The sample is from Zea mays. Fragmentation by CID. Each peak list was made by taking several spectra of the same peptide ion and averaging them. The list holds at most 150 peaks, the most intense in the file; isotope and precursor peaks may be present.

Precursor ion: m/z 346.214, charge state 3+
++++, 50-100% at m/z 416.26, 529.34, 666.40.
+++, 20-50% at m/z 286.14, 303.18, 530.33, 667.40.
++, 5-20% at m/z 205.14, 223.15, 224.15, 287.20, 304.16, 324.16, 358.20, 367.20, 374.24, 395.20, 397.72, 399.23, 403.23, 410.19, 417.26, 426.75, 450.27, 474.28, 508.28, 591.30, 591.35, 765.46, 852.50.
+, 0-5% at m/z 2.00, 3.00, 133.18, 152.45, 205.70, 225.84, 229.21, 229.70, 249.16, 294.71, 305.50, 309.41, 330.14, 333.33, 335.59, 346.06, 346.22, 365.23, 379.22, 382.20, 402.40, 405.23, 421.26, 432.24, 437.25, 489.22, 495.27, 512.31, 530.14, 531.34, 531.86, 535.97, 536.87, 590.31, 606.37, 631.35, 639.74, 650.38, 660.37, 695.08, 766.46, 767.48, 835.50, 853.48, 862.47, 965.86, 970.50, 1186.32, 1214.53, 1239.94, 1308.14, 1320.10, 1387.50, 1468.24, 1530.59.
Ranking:
1. LASVHLLGAR - confident
Modified residues: none
Chemical formula: C46H81N15O12
Calculated monoisotopic mass: 1035.6189 Da
Bonds covered: 6 of 9
Order not shown by the fragments: L1-A2, G8-R10
Assigned peaks:
303.18	y3
416.26	y4
529.34	y5
666.40	y6
765.46	y7
852.50	y8
426.75	y8(2+)
508.28	b5
286.14	y3-NH3
399.23	y4-NH3
512.31	y5-NH3
346.22	p(3+)
324.16	int. SVH
395.20	int. ASVH
437.25	int. SVHL
417.26	y4 M+1
530.33	y5 M+1
531.34	y5 M+2
667.40	y6 M+1
766.46	y7 M+1